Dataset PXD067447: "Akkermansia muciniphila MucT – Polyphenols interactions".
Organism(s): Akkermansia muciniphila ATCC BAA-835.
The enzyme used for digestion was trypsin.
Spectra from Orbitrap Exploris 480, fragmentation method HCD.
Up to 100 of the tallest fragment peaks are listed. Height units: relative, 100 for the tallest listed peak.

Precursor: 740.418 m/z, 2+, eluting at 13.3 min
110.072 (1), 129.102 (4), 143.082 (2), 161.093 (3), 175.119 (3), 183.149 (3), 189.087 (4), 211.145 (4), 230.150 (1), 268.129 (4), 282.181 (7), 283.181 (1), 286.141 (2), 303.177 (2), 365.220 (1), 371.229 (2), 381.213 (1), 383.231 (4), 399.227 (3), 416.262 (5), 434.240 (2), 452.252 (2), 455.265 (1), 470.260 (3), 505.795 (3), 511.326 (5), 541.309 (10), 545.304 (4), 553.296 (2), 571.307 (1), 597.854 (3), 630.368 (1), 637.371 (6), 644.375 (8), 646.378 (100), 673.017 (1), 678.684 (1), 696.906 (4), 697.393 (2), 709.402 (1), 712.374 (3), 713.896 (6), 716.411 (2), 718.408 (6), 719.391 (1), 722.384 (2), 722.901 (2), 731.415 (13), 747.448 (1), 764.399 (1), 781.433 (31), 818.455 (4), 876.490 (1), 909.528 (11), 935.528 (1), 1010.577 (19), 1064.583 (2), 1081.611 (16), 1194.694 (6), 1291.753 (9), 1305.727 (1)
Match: STPLATKHVELGAR (prob. 99%)
Modifications: none; Molecular formula: C64H110N20O20; Share of listed intensity explained: 89%; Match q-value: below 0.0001; Taxon: Akkermansia muciniphila; Order not fixed by the main ion series: G12-A13
Fragment annotation:
y12²⁺: 646.378
y7: 781.433
y9: 1010.577
y10: 1081.611
precursor-H2O²⁺: 731.415
y8: 909.528
y10²⁺: 541.309
y12: 1291.753
y6: 644.375
internal-PLA: 282.181
y12-H2O²⁺: 637.371
y11: 1194.694
internal-PLATK: 511.326
y4: 416.262
b3-H2O: 268.129
y5: 545.304
internal-PL: 211.145
internal-TPLA: 383.231
b2: 189.087
y13²⁺: 696.906
b8-H2O: 818.455
internal-PL-CO: 183.149
y9²⁺: 505.795
a2: 161.093
y1: 175.119
b5: 470.260
b4: 399.227
y11²⁺: 597.854
y3: 303.177
b5-H2O: 452.252
b10: 1064.583
b3: 286.141
a4: 371.229
b6-H2O: 553.296
internal-TK: 230.150
b6: 571.307
immonium H: 110.072
y8²⁺: 455.265
b9: 935.528
b4-H2O: 381.213
b13: 1305.727
y7-NH3: 764.399